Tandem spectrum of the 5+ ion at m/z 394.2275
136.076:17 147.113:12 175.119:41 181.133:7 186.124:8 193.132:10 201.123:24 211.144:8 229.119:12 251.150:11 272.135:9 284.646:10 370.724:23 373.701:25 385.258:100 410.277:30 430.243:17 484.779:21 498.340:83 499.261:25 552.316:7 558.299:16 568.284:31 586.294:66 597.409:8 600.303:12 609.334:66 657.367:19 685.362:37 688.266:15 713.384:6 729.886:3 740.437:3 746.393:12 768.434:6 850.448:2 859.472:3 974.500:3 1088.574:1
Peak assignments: 136.076: immonium Y, 175.119: y1, 373.701: y6^2+, 410.277: b4, 430.243: y7^2+, 552.316: y4, 600.303: y10-NH3^2+, 609.334: y5, 729.886: y13^2+, 746.393: y6, 859.472: y7, 974.500: y8
ID: KIPAVGGKELDLHGLYTR
Assignment confidence: 90%
Mods: none
Calculated mass: 1966.1000 Da
Precursor error: +0.6 ppm
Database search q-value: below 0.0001
Protein: AT-rich interactive domain-containing protein 2 (Arid2, E9Q7E2)
Taxon: Mus musculus
Precursor neutral mass: 1966.101 Da
Order not fixed by the main ion series: K1-A4, G6-L10, L15-T17

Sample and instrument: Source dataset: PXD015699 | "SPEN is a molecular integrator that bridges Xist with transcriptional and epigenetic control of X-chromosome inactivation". The origin of the sample is Mus musculus. Peptides were produced with trypsin as the protease. The measurements used Q Exactive HF-X as the mass spectrometer and HCD for fragmentation.